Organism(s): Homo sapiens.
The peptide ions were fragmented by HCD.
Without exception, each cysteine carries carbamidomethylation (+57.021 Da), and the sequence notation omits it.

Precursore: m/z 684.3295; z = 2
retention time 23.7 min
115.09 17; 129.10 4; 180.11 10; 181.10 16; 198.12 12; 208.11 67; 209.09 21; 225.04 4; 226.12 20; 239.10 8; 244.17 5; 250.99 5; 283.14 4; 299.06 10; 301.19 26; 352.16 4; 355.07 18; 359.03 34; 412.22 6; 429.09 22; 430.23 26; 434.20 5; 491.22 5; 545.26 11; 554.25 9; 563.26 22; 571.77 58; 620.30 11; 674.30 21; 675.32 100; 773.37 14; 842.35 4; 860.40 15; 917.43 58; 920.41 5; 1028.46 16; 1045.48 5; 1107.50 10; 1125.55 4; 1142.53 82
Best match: QPPQGSVEDEGPK
Conf.: 99%
Formula: C57H90N16O23 | Calculated monoisotopic mass: 1366.6365 Da | Mass error: +5.8 ppm | Explained intensity: 78% | Bonds covered: 11 of 12 | Protein match: NHS-like protein 2 (NHSL2, Q5HYW2) | Protein positions: 965-977 | Protein's organism: Homo sapiens | Order not shown by the fragments: P12-K13
Annotation:
ion	m/z
y1-H2O	129.10
a2	198.12
b2-H2O	208.11
b2-NH3	209.09
b2	226.12
y2	244.17
int. PQG	283.14
y3	301.19
y4-H2O	412.22
y4	430.23
b4-NH3	434.20
b5-NH3	491.22
y5	545.26
y11-NH3 2+	563.26
y11 2+	571.77
y12 2+	620.30
y6	674.30
parent-H2O 2+	675.32
y7	773.37
y8	860.40
y9	917.43
b9-H2O	920.41
y10-NH3	1028.46
y10	1045.48
y11	1142.53